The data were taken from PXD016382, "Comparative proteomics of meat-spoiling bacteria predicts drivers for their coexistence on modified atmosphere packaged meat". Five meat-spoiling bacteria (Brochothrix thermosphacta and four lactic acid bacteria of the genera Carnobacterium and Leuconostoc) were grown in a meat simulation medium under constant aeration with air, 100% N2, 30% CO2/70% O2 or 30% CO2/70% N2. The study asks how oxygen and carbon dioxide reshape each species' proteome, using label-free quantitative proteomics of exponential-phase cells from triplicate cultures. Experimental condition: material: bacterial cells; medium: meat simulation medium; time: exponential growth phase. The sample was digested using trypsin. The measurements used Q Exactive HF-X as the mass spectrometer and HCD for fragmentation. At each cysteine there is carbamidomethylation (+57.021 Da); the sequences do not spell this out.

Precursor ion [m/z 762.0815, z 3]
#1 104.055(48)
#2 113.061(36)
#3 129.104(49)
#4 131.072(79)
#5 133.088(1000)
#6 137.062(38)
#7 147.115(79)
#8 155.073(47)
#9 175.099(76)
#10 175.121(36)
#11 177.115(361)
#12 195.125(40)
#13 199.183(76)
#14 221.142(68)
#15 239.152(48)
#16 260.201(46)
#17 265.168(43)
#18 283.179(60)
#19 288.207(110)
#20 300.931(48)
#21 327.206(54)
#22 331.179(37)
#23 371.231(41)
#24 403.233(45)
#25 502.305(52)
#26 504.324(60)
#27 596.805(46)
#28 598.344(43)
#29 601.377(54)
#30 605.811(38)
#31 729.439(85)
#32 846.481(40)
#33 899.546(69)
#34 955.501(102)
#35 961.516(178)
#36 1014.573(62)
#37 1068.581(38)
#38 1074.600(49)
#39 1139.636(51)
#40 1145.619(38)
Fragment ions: y1 +R (175.121); y2 +L (288.207); y3 +D (403.233); y4 +V (502.305); y5 +V (601.377); y6 +Q (729.439); y8 +GL (899.546); y9 +D (1014.573); y10 +M (1145.619); b5 (598.344); b8 +LED (955.501); b9 +I (1068.581); b10 +A (1139.636); int. QVV (327.206); M immonium (104.055)
Ranking:
1. KPQLMLEDIAMDGLQVVDLR (99%)
Mods: none
Formula: C99H170N26O31S2
Calculated monoisotopic mass: 2283.1967 Da
Precursor mass error: +11.4 ppm
Bond coverage: 12 of 19
Protein's organism: Carnobacterium divergens
Measured neutral mass: 2283.223 Da
Order taken from the database: K1-M5, L6-D8, G13-L14